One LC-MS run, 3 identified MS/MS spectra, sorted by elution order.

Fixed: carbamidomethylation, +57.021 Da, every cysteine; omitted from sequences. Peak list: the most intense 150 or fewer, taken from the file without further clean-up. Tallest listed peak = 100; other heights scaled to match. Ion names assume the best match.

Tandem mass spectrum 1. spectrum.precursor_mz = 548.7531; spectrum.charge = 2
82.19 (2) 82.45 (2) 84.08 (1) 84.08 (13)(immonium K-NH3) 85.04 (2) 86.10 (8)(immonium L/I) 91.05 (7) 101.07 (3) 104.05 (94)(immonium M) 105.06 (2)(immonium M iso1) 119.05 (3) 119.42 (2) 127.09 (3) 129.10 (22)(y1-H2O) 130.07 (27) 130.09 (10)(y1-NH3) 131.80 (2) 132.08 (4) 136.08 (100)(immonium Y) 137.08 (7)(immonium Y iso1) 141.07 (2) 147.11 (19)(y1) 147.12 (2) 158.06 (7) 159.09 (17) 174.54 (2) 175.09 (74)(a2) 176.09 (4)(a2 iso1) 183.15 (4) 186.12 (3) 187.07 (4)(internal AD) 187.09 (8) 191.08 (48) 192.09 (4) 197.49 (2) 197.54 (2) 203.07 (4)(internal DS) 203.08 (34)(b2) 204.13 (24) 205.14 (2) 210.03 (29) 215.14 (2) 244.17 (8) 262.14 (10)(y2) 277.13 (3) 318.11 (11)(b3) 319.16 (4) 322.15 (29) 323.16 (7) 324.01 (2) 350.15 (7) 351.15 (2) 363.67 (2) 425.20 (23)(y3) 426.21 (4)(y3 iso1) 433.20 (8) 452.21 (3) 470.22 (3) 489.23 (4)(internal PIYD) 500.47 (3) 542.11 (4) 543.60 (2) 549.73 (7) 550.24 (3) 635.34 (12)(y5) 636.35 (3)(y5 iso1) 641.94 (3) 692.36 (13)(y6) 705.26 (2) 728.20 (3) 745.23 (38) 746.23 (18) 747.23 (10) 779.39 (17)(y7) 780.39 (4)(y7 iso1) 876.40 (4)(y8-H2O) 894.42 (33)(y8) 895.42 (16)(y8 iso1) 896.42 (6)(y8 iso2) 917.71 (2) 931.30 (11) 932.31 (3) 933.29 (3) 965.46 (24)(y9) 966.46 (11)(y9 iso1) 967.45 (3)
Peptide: MADSGPIYDK (confidence 0.99)

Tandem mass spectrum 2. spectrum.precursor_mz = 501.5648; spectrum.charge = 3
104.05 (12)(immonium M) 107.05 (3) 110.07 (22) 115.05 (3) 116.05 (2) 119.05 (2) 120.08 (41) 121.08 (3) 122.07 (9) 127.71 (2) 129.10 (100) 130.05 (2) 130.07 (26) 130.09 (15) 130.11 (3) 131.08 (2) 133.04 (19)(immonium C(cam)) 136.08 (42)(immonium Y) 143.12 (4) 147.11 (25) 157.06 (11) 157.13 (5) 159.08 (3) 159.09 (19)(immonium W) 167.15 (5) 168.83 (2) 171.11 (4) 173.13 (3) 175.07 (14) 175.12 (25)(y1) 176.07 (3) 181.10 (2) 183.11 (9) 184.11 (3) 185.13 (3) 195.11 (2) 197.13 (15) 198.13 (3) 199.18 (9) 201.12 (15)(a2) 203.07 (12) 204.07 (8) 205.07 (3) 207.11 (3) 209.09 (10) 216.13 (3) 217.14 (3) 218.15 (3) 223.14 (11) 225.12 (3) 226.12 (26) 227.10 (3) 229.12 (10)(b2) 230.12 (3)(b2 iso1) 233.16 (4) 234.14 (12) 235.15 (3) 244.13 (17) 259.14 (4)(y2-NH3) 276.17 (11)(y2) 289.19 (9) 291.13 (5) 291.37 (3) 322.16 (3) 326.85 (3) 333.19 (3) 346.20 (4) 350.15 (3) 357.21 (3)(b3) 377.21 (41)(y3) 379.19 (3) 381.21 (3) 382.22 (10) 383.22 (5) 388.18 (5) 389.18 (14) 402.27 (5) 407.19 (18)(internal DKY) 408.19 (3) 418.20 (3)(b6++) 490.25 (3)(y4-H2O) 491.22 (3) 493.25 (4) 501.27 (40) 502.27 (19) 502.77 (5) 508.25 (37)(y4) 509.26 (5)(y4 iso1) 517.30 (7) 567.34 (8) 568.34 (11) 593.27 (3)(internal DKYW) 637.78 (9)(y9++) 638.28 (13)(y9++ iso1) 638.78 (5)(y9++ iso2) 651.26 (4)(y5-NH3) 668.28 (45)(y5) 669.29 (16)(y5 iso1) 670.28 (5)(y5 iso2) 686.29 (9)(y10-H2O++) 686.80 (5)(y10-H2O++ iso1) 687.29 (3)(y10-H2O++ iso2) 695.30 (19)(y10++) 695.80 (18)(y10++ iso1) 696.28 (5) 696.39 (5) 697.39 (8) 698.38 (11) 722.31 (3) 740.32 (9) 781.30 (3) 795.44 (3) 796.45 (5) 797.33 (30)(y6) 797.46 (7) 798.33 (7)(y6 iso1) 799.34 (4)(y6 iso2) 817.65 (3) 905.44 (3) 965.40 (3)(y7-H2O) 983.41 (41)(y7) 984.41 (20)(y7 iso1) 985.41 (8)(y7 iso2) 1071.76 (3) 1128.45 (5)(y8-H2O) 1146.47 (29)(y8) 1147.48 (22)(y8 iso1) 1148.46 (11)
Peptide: IDKYWECMTTR (confidence 0.99)

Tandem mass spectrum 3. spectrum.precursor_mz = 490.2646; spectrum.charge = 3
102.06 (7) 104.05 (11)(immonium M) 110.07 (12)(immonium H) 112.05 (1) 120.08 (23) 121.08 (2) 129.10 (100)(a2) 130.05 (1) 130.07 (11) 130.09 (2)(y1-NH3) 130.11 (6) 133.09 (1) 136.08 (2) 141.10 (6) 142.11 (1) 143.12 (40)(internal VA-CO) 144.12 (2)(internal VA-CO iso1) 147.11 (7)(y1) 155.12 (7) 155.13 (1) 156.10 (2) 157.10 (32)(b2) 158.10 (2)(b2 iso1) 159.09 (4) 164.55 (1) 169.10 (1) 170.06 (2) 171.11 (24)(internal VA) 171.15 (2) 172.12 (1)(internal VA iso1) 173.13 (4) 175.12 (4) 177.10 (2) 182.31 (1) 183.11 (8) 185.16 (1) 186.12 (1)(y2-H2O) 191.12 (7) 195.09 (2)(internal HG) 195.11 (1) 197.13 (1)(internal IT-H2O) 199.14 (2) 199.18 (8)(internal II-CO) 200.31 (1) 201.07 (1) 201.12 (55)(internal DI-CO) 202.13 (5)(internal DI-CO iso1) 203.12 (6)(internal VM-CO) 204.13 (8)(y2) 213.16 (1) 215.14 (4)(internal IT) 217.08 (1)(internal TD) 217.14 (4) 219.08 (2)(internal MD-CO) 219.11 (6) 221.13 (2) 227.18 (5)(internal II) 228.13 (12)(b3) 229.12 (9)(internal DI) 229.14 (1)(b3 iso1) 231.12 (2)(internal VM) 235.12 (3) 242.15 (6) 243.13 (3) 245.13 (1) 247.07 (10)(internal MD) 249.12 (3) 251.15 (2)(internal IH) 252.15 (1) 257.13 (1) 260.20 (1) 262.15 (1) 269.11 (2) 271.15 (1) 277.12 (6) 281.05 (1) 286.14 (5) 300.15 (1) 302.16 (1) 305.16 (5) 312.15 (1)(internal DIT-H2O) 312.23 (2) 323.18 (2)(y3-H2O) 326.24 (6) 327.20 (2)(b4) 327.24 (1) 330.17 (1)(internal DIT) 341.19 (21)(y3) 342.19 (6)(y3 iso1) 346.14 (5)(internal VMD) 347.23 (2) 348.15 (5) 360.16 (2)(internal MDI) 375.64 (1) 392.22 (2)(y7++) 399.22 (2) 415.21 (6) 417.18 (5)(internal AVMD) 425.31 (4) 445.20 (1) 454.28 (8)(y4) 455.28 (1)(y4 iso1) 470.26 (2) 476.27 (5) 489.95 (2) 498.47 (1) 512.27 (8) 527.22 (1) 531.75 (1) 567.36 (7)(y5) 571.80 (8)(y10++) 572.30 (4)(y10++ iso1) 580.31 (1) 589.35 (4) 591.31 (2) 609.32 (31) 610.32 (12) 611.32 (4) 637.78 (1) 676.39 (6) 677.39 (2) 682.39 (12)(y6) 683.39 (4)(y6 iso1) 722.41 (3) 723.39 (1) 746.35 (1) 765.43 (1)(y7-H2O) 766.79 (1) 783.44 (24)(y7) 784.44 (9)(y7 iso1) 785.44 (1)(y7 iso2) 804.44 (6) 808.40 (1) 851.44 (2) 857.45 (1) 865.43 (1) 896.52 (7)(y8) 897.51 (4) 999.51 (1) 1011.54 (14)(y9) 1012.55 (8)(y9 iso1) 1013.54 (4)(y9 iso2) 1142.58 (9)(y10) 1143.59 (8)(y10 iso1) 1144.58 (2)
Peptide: GVAVMDITDIIHGK (confidence 0.99)

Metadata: Sample from Homo sapiens. Experimental condition: material: peripheral blood mononuclear cell nuclear extract; treatment: none (nuclear proteome); extract: nuclear extract, FASP digest; method: label-free, SAX fractionation; fraction: SAX pH 8. Fragmentation = HCD.